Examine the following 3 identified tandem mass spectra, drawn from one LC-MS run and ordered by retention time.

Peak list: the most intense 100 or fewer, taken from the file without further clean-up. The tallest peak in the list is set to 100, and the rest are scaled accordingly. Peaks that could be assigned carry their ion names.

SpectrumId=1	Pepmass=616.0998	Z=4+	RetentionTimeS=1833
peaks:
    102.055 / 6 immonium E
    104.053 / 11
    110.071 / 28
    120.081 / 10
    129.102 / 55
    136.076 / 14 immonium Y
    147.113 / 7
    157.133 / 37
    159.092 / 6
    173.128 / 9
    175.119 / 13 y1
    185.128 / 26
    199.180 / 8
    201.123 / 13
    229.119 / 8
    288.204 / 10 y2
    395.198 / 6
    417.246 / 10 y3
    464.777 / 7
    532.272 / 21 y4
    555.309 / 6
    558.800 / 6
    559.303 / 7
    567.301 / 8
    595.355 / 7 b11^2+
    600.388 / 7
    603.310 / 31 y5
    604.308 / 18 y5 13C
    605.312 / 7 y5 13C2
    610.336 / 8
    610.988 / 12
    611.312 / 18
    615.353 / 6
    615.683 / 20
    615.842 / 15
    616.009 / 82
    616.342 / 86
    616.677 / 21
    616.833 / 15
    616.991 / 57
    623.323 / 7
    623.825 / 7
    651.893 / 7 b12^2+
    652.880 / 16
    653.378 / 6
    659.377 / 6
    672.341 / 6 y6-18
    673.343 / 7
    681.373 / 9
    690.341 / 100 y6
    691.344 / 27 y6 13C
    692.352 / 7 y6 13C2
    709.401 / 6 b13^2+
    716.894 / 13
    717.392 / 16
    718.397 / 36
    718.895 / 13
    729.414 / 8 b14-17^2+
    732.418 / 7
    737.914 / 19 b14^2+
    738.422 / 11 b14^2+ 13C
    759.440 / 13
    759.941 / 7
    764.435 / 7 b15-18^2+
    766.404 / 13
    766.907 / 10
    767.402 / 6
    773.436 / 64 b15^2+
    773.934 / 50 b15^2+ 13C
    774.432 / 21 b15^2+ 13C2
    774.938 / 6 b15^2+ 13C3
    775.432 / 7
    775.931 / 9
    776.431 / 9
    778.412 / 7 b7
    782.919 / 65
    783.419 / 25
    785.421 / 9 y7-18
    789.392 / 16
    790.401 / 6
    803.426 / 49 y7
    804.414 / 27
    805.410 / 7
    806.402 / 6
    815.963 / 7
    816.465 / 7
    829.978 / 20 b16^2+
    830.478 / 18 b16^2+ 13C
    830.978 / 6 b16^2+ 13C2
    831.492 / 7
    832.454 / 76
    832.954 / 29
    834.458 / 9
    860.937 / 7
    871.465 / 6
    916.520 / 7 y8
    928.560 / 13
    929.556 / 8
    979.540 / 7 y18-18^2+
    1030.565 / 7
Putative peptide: ASKKAEYKVAILDGAILSADEIR - 0.99
Bonds covered: 13 of 22; Order not fixed by the main ion series: A1-Y7, K8-I11

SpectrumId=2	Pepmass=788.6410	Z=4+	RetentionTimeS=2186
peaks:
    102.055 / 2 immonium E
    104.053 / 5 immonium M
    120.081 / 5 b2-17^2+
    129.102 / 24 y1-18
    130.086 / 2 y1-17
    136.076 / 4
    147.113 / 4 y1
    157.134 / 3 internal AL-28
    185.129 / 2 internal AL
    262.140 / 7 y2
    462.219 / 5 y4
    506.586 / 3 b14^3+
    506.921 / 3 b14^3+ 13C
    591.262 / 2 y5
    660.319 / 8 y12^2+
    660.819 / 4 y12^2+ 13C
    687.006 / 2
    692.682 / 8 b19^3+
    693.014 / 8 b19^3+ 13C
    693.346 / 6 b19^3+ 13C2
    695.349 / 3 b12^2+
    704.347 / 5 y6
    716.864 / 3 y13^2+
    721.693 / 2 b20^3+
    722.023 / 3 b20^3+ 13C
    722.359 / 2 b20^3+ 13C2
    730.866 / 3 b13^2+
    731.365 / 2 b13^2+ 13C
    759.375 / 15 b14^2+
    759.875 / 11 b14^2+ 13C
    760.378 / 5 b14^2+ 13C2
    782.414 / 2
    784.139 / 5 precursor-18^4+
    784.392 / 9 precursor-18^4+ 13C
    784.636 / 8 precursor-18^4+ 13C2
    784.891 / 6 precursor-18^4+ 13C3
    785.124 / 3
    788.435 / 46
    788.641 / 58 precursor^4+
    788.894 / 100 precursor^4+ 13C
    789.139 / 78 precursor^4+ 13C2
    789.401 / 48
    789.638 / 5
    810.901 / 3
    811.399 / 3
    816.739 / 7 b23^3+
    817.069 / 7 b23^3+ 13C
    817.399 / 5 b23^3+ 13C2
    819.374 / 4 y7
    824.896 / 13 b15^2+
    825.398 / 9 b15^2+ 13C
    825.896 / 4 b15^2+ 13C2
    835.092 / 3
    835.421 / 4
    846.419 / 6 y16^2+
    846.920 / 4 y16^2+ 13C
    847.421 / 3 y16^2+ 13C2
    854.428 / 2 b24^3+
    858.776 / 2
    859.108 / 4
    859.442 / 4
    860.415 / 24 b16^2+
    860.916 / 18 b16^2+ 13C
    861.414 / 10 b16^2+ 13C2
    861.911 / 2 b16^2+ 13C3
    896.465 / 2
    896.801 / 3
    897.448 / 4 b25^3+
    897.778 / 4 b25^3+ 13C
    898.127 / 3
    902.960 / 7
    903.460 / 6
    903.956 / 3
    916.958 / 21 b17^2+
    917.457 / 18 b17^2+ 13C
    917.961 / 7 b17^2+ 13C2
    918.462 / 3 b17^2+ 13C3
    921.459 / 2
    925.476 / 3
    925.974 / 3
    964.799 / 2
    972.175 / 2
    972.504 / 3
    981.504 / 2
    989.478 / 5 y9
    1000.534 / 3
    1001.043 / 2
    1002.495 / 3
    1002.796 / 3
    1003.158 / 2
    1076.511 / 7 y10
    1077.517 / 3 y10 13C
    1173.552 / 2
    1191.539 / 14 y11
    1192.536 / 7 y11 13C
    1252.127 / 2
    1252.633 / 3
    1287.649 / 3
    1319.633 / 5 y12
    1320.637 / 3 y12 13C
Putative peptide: RVDRFTHFAMGAAGMALKDSGLDLEAEDK - 0.99
Bonds covered: 15 of 28; Order not fixed by the main ion series: R1-A12, G21-L22, A26-E27

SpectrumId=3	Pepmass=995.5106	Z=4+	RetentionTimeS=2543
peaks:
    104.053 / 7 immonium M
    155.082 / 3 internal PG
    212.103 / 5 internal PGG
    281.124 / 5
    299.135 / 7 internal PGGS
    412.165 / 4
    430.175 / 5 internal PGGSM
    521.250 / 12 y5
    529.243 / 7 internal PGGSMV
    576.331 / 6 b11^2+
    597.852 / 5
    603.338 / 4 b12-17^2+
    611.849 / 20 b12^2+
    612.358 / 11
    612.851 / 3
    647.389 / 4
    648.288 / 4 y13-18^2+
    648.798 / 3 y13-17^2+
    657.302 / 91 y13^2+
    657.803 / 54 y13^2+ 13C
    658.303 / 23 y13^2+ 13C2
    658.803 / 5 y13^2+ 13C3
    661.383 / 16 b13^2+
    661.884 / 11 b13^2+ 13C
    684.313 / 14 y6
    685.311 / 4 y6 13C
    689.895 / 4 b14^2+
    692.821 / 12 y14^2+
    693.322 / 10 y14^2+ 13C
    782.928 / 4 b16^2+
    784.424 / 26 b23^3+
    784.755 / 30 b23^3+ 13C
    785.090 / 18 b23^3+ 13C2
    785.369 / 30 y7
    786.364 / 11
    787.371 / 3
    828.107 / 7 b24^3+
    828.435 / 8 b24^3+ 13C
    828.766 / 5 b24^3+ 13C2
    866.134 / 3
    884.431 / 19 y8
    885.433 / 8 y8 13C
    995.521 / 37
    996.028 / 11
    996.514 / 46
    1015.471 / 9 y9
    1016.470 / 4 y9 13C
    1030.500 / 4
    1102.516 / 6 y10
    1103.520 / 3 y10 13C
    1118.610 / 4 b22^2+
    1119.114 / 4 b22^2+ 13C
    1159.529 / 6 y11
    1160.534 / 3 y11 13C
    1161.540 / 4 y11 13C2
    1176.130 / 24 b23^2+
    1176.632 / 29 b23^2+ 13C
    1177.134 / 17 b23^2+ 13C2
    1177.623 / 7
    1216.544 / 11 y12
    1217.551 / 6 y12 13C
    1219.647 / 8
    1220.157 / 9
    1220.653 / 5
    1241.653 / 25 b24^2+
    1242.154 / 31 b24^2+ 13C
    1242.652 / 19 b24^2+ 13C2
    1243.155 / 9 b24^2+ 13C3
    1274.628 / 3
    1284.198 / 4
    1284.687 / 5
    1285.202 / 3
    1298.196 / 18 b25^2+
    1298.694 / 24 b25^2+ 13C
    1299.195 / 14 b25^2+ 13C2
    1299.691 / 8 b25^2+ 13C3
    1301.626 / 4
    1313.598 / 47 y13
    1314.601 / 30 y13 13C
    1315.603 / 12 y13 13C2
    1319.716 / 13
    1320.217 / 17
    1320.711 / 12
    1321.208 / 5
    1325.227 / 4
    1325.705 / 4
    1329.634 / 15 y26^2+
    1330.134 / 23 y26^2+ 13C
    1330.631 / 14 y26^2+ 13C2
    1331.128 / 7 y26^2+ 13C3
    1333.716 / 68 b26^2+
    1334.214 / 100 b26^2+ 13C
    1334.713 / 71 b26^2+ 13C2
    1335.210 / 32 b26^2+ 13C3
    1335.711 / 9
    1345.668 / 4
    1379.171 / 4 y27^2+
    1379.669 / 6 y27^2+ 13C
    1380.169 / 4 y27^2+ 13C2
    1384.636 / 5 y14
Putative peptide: LDGKRPVLASNAVGGESALRLMDMLAPGGSMVTYGAMSR - 0.99
Bonds covered: 18 of 38; Order not fixed by the main ion series: L1-N11, G15-E16, S17-M22, G35-R39

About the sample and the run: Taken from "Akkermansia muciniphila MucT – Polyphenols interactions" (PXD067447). Species of origin: Akkermansia muciniphila ATCC BAA-835. Recorded for this sample: strain: MucT (ATCC BAA-835); material: cells; medium: basal medium; treatment: vehicle control; time: 21 h. The protease here was trypsin. How were the spectra acquired? On Orbitrap Exploris 480, using HCD.